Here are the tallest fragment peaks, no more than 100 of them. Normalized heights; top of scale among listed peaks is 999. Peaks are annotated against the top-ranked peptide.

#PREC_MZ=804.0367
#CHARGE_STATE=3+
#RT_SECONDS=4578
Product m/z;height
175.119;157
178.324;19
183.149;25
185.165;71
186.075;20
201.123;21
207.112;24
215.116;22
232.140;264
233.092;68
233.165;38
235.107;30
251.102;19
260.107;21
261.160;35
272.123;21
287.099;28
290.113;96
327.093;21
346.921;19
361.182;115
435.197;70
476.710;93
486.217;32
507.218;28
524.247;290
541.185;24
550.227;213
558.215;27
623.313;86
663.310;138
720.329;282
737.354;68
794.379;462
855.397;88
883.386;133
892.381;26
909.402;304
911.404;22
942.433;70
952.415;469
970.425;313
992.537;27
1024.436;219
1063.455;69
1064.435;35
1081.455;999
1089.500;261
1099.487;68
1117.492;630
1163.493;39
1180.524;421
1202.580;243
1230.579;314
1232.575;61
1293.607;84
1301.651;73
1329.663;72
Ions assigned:
m/z 175.119: y1
m/z 232.140: y2
m/z 361.182: y3
m/z 524.247: y4
m/z 623.313: y5
m/z 737.354: y6
m/z 794.379: y7
m/z 909.402: y8
m/z 1024.436: y9
m/z 1081.455: y10
m/z 1180.524: y11
m/z 1293.607: y12
m/z 435.197: b3
m/z 550.227: b4
m/z 663.310: b5
m/z 720.329: b6
m/z 883.386: b7
m/z 970.425: b8
m/z 1117.492: b9
m/z 1230.579: b10
m/z 1329.663: b11
m/z 215.116: y2-NH3
m/z 507.218: y4-NH3
m/z 892.381: y8-NH3
m/z 1063.455: y10-H2O
m/z 1064.435: y10-NH3
m/z 1163.493: y11-NH3
m/z 952.415: b8-H2O
m/z 476.710: b8-H2O++
m/z 1099.487: b9-H2O
m/z 855.397: a7
m/z 942.433: a8
m/z 1089.500: a9
m/z 1202.580: a10
m/z 1301.651: a11
m/z 207.112: internal SF-CO
m/z 233.092: internal YS-H2O
m/z 233.165: internal FL-CO
m/z 235.107: internal SF
m/z 251.102: internal YS
m/z 261.160: internal FL
m/z 272.123: internal VGD
m/z 287.099: internal DGN
Best candidate: RYDDIGYSFLVGDDGNVYEGR - 0.99
Elemental formula: C106H152N28O37; Calculated monoisotopic mass: 2409.0873 Da; Intensity explained: 94%; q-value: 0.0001; Precursor neutral mass: 2409.088 Da; Order not fixed by the main ion series: R1-D3

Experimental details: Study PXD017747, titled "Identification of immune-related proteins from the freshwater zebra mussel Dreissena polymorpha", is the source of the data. Sample origin: Dreissena polymorpha. Enzyme used for proteolysis: trypsin. The measurements were made on Q Exactive HF.